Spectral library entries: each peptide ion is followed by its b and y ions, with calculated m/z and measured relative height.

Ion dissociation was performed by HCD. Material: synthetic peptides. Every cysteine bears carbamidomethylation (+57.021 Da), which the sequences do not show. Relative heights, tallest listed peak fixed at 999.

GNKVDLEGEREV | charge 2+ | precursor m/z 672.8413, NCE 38
172.072 61 b2
300.167 46 b3
399.235 175 b4
403.230 108 y3
514.262 46 b5
532.273 22 y4
587.309 37 y10^2
589.294 339 y5
718.337 246 y6
813.410 8 b8
831.421 575 y7
946.448 999 y8
1045.516 529 y9
1173.611 54 y10

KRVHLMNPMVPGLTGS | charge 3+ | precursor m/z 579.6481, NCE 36
106.050 337 y1
163.071 419 y2
261.169 19 b4^2
264.119 227 y3
285.203 15 b2
317.711 70 b5^2
377.203 14 y4
383.231 90 b6^2
384.272 10 b3
440.253 303 b7^2
488.779 374 b8^2
521.331 47 b4
531.277 185 y6
554.299 712 b9^2
603.834 999 b10^2
630.346 13 y7
634.415 42 b5
652.360 29 b11^2
680.871 303 b12^2
737.413 96 b13^2
765.455 52 b6
787.937 22 b14^2
816.447 9 b15^2
879.498 112 b7
1107.591 41 b9
1206.660 96 b10

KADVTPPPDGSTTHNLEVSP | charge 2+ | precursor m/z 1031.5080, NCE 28
315.166 116 b3
414.235 125 b4
515.282 809 b5
612.335 107 b6
702.841 120 b14^2
759.863 301 b15^2
816.405 467 b16^2
880.926 999 b17^2
921.468 315 b9
930.460 855 b18^2
967.461 104 y19^2
973.976 859 b19^2
1141.548 86 y11
1547.734 111 y15

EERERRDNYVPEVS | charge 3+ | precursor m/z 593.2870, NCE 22
106.050 244 y1
205.118 245 y2
428.723 9 b6^2
431.214 336 y4
486.236 177 b7^2
530.282 16 y5
543.258 29 b8^2
544.236 34 b4
617.812 48 y10^2
624.789 50 b9^2
674.324 661 b10^2
722.850 22 b11^2
787.371 999 b12^2
807.388 19 y7
836.906 517 b13^2

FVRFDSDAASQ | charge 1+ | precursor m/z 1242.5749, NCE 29
247.144 29 b2
403.245 117 b3
550.314 36 b4
665.341 601 b5
867.400 999 b7
938.437 43 b8
1009.474 59 b9
1096.506 95 b10

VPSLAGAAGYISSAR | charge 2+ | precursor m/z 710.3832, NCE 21
175.119 36 y1
197.128 143 b2
284.160 128 b3
333.188 106 y3
397.245 303 b4
420.220 157 y4
468.282 649 b5
512.265 35 y11^2
525.303 155 b6
533.304 95 y5
596.340 300 b7
612.323 58 y13^2
660.849 999 y14^2
667.377 415 b8
696.367 149 y6
724.399 50 b9
753.389 689 y7
824.426 517 y8
887.462 73 b10
895.463 199 y9
952.485 944 y10
1000.546 100 b11
1023.522 620 y11
1087.578 58 b12
1136.606 54 y12
1223.638 200 y13

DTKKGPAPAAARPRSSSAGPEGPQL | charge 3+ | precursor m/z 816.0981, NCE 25
217.082 10 b2
345.177 63 b3
357.213 32 y3
414.235 58 y4
473.272 210 b4
530.293 100 b5
697.352 25 y7
698.383 12 b7
796.437 10 b16^2
874.956 67 y18^2
875.471 42 b18^2
959.000 305 y20^2
987.511 999 y21^2
1017.030 98 b21^2
1045.541 47 b22^2
1051.559 321 y22^2
1115.606 11 y23^2

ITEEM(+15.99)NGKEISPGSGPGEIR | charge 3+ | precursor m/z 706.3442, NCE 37
175.119 169 y1
215.139 203 b2
286.164 101 y5^2
288.203 346 y2
314.674 18 y6^2
344.182 15 b3
417.246 14 y3
435.227 369 y9^2
473.224 31 b4
474.267 84 y4
478.743 47 y10^2
524.734 20 b9^2
571.320 263 y5
581.276 8 b10^2
620.260 16 b5
624.792 10 b11^2
628.341 293 y6
663.854 17 y13^2
692.365 18 y14^2
715.373 292 y7
734.303 24 b6
749.386 14 y15^2
772.395 593 y8
791.324 18 b7
822.904 9 y16^2
869.448 999 y9
887.425 25 y17^2
919.419 32 b8
956.480 466 y10
1002.471 26 y19^2
1048.462 93 b9
1069.564 136 y11
1161.546 20 b10
1198.606 118 y12
1326.701 14 y13
1383.723 22 y14
1497.766 10 y15

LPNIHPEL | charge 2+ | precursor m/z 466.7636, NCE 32
132.102 226 y1
211.144 77 b2
261.145 53 y2
325.187 352 b3
358.197 785 y3
401.216 89 b7^2
410.222 999 y7^2
438.271 60 b4
495.256 188 y4
575.330 81 b5
608.340 86 y5
722.383 426 y6
801.425 49 b7
819.436 605 y7

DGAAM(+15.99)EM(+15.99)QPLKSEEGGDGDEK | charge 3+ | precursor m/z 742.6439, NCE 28
147.113 103 y1
173.056 663 b2
244.093 999 b3
276.155 368 y2
315.130 343 b4
448.204 239 y4
462.165 111 b5
575.747 374 y11^2
591.208 52 b6
620.252 53 y6
632.289 80 y12^2
677.274 373 y7
680.815 648 y13^2
710.808 56 b13^2
738.243 40 b7
744.844 75 y14^2
806.316 312 y8
818.362 422 y15^2
866.302 149 b8
882.883 801 y16^2
935.359 155 y9
956.401 904 y17^2
991.919 697 y18^2
1022.391 445 y10
1027.438 82 y19^2
1076.439 71 b10
1150.486 53 y11
1360.623 56 y13

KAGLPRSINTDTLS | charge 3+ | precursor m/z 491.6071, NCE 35
106.050 883 y1
200.139 103 b2
219.134 132 y2
257.161 30 b3
370.245 92 b4
412.261 58 b8^2
469.283 264 b9^2
519.806 188 b10^2
577.320 999 b11^2
627.844 519 b12^2
937.558 44 b9
1153.632 88 b11